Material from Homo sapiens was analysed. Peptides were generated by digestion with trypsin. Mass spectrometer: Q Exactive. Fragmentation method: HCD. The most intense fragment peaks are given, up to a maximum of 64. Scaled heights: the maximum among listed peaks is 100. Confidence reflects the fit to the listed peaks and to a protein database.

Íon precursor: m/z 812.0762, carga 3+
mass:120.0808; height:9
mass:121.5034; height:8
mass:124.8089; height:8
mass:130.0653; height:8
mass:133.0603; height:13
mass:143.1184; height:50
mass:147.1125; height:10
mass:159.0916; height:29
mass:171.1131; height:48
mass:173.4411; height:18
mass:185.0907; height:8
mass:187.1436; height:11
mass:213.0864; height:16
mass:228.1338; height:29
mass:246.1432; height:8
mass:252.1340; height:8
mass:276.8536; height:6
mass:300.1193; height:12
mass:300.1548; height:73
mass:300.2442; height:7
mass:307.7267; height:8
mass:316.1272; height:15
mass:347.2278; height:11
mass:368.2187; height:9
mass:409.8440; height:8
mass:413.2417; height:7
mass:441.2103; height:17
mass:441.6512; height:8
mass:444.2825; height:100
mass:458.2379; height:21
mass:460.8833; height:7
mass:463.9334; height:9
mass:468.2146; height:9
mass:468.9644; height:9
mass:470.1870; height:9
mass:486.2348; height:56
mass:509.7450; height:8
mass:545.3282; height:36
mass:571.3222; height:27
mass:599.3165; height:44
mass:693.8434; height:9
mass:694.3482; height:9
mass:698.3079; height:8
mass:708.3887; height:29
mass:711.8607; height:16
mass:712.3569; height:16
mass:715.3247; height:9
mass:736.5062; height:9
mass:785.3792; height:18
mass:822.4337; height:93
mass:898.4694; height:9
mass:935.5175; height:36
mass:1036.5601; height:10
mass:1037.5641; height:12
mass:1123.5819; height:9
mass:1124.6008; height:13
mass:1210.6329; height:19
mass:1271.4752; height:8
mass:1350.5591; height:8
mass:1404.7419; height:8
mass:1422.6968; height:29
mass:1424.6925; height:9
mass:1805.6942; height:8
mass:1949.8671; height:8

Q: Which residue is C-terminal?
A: It is lysine (K).

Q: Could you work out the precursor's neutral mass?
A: Subtract 1.00728 from the m/z and multiply the result by 3: 2433.207 Da.

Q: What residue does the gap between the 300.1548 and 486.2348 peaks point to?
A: A gap of 186.0800 fits tryptophan (W), residue mass 186.0793.

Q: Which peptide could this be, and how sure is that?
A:
#1 GLEWIGEINPDSSTINYTPSLK: 99%

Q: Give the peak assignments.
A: y(4) (444.2825), y(7) (822.4337), b(3) (300.1548), b(4) (486.2348), a(2) (143.1184), b(2) (171.1131), b(5) (599.3165), y(5) (545.3282), y(8) (935.5175), immonium W (159.0916), y(13) (1422.6968), IN internal (228.1338), y(6) (708.3887), a(5) (571.3222), a(4) (458.2379), y(11) (1210.6329), b(7) (785.3792), y(19)(3+) (712.3569), PD internal (213.0864), y(13)(2+) (711.8607), EW internal (316.1272), y(9) isotope (1037.5641), PDS internal (300.1193), y(3) (347.2278), y(9) (1036.5601), y(1) (147.1125), b(8) (898.4694), y(10) (1123.5819), PS internal (185.0907), IGEI internal (413.2417)